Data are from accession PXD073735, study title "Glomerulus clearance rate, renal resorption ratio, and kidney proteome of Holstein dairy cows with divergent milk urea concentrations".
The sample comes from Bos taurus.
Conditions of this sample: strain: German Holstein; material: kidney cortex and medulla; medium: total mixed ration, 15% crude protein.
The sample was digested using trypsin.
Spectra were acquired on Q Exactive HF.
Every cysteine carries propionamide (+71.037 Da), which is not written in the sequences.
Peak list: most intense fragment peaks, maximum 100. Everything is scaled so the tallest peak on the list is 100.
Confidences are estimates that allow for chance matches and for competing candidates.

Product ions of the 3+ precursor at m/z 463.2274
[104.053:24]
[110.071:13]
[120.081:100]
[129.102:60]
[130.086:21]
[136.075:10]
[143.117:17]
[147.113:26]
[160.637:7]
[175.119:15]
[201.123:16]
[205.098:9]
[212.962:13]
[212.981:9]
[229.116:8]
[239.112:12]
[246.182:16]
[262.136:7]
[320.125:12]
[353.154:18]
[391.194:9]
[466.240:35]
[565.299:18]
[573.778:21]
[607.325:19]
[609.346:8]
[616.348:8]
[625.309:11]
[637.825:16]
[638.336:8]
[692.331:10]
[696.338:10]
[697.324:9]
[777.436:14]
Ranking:
- THNLPEMFGDVK, high, 99%
Theoretical neutral mass: 1386.6602 Da
Bond coverage: 7 of 11
Species: Bos taurus
Residues the ladder does not order: T1-H2, P5-E6, F8-D10
Interpreted peaks: imm F = 120.081 | y1-H2O = 129.102 | b4 = 466.240 | y1 = 147.113 | imm M = 104.053 | y1-NH3 = 130.086 | y5 = 565.299 | b3 = 353.154 | y2 = 246.182 | imm H = 110.071 | int. FGD = 320.125 | b2 = 239.112 | b6 = 692.331 | y6 = 696.338 | int. FG = 205.098